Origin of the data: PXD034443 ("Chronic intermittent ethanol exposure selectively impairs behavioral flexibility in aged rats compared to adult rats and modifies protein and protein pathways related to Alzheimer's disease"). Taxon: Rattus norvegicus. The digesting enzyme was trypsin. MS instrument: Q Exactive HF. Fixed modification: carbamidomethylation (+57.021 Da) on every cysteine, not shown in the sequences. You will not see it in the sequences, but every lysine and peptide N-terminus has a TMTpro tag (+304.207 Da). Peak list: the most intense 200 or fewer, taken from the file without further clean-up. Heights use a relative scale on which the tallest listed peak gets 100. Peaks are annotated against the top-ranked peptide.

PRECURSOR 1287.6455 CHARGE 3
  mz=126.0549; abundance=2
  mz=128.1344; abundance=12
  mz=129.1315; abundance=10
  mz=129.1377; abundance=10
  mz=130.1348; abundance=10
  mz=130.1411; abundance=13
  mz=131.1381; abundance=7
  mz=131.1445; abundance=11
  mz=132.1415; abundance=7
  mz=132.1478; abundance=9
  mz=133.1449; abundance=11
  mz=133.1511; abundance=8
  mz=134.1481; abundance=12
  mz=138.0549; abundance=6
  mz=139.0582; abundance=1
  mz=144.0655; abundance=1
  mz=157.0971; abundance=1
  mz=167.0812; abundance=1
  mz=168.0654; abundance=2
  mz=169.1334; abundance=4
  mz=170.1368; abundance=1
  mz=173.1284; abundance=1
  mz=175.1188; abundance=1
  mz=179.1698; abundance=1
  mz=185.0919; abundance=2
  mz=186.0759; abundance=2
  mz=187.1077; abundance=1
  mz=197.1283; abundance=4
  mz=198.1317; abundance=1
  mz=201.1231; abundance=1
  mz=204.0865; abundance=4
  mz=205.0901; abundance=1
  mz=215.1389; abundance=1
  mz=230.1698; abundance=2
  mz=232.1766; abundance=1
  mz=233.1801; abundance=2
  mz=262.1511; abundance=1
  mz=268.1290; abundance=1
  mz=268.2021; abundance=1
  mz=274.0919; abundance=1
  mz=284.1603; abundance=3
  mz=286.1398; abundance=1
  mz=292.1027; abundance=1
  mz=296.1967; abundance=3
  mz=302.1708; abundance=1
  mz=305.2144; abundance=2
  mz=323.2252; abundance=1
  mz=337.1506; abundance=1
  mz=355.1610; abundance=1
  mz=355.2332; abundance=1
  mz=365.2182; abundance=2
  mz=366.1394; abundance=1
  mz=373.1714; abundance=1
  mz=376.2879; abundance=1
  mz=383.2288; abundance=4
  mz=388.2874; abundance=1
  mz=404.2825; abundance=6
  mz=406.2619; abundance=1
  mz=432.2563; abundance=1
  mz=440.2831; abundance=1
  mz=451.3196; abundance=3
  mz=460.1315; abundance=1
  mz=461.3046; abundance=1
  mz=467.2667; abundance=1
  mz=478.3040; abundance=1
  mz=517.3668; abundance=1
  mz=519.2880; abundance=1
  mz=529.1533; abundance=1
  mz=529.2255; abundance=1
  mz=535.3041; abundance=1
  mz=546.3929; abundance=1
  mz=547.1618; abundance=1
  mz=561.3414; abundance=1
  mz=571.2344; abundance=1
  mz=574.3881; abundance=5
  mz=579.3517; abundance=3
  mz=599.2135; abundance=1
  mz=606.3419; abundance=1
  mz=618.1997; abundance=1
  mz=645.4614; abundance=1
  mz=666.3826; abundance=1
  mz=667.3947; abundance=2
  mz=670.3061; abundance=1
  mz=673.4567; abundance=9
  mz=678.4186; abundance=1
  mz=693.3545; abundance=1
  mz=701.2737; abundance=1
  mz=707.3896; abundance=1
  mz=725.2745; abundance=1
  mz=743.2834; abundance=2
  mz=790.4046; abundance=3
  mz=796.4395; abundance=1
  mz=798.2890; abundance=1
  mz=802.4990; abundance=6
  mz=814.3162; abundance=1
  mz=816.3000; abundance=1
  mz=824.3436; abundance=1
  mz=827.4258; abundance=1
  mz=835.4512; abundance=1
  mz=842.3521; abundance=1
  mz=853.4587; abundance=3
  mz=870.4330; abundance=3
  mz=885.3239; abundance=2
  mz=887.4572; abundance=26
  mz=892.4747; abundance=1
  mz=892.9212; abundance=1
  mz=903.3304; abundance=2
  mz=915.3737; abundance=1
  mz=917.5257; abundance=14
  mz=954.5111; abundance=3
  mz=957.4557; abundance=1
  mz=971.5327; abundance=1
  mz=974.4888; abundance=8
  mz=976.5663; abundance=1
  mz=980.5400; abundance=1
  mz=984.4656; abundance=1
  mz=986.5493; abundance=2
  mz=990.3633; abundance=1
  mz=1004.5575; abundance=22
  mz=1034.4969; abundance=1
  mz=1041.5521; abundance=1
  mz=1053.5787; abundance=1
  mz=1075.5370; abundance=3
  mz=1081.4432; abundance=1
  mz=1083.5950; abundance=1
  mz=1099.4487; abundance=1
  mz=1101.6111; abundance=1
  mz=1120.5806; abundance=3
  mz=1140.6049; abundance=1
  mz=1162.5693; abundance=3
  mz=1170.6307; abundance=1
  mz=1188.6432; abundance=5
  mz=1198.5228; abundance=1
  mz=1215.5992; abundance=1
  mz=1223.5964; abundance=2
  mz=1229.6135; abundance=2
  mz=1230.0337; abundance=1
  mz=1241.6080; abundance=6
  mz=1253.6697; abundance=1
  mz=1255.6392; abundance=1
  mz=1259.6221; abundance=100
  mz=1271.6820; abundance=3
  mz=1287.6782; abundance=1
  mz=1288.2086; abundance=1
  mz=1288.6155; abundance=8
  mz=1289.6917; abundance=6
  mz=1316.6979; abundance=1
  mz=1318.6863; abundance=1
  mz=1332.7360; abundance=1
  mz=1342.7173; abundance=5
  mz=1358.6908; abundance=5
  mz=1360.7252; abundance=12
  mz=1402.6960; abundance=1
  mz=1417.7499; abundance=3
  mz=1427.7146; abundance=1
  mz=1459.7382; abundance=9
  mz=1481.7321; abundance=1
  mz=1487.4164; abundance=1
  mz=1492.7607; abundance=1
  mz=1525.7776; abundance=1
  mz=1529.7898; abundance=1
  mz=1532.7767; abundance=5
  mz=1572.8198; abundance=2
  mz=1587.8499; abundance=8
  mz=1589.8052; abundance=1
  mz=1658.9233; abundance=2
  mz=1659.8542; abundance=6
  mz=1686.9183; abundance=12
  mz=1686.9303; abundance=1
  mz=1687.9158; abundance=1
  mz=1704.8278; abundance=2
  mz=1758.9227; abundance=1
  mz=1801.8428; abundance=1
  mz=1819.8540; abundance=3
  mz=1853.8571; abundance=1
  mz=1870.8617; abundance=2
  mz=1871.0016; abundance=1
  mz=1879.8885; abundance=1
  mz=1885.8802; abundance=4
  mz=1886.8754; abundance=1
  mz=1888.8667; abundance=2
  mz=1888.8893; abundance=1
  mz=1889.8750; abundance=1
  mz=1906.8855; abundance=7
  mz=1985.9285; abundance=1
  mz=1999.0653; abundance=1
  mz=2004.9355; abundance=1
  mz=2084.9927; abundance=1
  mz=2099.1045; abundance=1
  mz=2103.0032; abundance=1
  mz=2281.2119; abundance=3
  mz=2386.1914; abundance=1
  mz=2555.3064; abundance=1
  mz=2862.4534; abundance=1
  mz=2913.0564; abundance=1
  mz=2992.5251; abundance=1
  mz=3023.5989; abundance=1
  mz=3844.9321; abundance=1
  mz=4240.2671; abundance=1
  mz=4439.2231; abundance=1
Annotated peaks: 175.1188 (y1+ +R); 262.1511 (y2+ +S); 432.2563 (y4+ +GL); 519.2880 (y5+ +S); 693.3545 (y7+ +SS); 790.4046 (y8+ +P); 887.4572 (y9+ +P); 974.4888 (y10+ +S); 1075.5370 (y11+ +T); 1162.5693 (y12+ +S); 1259.6221 (y13+ +P); 1358.6908 (y14+ +V); 1459.7382 (y15+ +T); 1572.8198 (y16+ +L); 1659.8542 (y17+ +S); 1758.9227 (y18+ +V); 404.2825 (b1+ +V); 461.3046 (b2+ +G); 574.3881 (b3+ +L); 673.4567 (b4+ +V); 802.4990 (b5+ +E); 917.5257 (b6+ +D); 1004.5575 (b7+ +S); 1101.6111 (b8+ +P); 1188.6432 (b9+ +S); 1289.6917 (b10+ +T); 1360.7252 (b11+ +A); 1417.7499 (b12+ +G); 1532.7767 (b13+ +D); 1589.8052 (b14+ +G); 1704.8278 (b15+ +D); 1819.8540 (b16+ +D); 1906.8855 (b17+ +S); 2103.0032 (b19+ +PV); 870.4330 (y9-NH3+); 957.4557 (y10-NH3+); 1241.6080 (y13-H2O+); 986.5493 (b7-H2O+); 1083.5950 (b8-H2O+); 1170.6307 (b9-H2O+); 1271.6820 (b10-H2O+); 1342.7173 (b11-H2O+); 1801.8428 (b16-H2O+); 1888.8667 (b17-H2O+); 1985.9285 (b18-H2O+); 2084.9927 (b19-H2O+); 376.2879 (a1+); 546.3929 (a3+); 645.4614 (a4+); 976.5663 (a7+); 1332.7360 (a11+); 157.0971 (SP-CO internal); 167.0812 (SP-H2O internal); 169.1334 (PV-CO internal); 173.1284 (SL-CO internal); 185.0919 (SP internal); 187.1077 (VS internal); 197.1283 (PV internal); 201.1231 (SL internal); 215.1389 (LT internal); 268.1290 (PST-H2O internal); 284.1603 (SPV internal); 286.1398 (PST internal); 296.1967 (PVV internal); 302.1708 (SLT internal); 373.1714 (SPST internal); 383.2288 (SPVV internal); 529.2255 (PSTAGD internal); 305.2144 (cleaved tag); 128.1344 (reporter); 129.1315 (reporter); 129.1377 (reporter); 130.1348 (reporter); 130.1411 (reporter); 131.1381 (reporter); 131.1445 (reporter); 132.1415 (reporter); 132.1478 (reporter); 133.1449 (reporter); 133.1511 (reporter); 134.1481 (reporter); 170.1368 (PV-CO internal isotope); 198.1317 (PV internal isotope); 1889.8750 (b17-H2O+ isotope)
Hits:
* VGLVEDSPSTAGDGDDSPVVSLTVPSTSPPSSSGLSR (99%)
Modifications: only the fixed ones
Error: +0.3 ppm
Explained intensity: 76%
Species: Rattus norvegicus
Observed mass: 3859.915 Da
Residues whose order the peaks leave open: P18-V19, G34-L35